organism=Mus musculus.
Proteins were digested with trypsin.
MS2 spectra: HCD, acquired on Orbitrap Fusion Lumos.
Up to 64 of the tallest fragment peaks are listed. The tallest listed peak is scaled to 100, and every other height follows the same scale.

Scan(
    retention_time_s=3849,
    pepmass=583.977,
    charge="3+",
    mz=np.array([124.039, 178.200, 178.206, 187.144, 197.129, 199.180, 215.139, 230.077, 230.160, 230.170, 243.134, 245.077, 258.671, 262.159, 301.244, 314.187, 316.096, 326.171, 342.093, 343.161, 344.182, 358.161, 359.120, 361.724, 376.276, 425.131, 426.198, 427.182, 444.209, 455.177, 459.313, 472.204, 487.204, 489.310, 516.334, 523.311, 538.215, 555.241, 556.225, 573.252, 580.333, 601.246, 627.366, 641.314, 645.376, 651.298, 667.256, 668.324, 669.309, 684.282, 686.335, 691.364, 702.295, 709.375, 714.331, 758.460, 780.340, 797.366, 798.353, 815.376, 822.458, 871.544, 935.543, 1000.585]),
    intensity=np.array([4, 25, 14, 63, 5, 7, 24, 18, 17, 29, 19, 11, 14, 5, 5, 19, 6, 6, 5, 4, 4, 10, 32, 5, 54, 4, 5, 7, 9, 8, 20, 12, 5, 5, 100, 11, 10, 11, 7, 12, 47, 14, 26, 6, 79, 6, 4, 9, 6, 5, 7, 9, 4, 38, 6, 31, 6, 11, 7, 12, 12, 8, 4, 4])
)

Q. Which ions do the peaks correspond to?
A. {"y1": 376.276, "y2": 523.311, "y2²⁺": 262.159, "y3": 580.333, "y4": 709.375, "y5": 822.458, "y6": 935.543, "b2": 215.139, "b4": 444.209, "b5": 573.252, "b6": 686.335, "b7": 815.376, "y2-CH4SO": 459.313, "y2-CH4SO²⁺": 230.160, "y3-CH4SO": 516.334, "y4-CH4SO": 645.376, "y4-H2O": 691.364, "y5-CH4SO": 758.460, "y6-CH4SO": 871.544, "y7-CH4SO": 1000.585, "b2-H2O": 197.129, "b4-H2O": 426.198, "b4-NH3": 427.182, "b5-H2O": 555.241, "b5-NH3": 556.225, "b6-H2O": 668.324, "b6-NH3": 669.309, "b7-H2O": 797.366, "b7-NH3": 798.353, "a2": 187.144, "internal LND": 343.161, "internal DEL": 358.161, "internal NDE": 359.120, "internal LNDE": 472.204, "internal DELE": 487.204, "cleaved tag": 230.170}

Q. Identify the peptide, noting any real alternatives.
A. TLNDELEIIEGM(+15.99)K(+229.16)
Reliability: very strong

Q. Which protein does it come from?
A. 60 kDa heat shock protein, mitochondrial (Hspd1, P63038), residues 206 to 218.

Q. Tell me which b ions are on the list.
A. b2, b4, b5, b6 and b7.

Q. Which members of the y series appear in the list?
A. y1, y2, y3, y4, y5 and y6.

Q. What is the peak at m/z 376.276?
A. Assignment for m/z 376.276: y1, i.e. the last residue (K), charge 1+.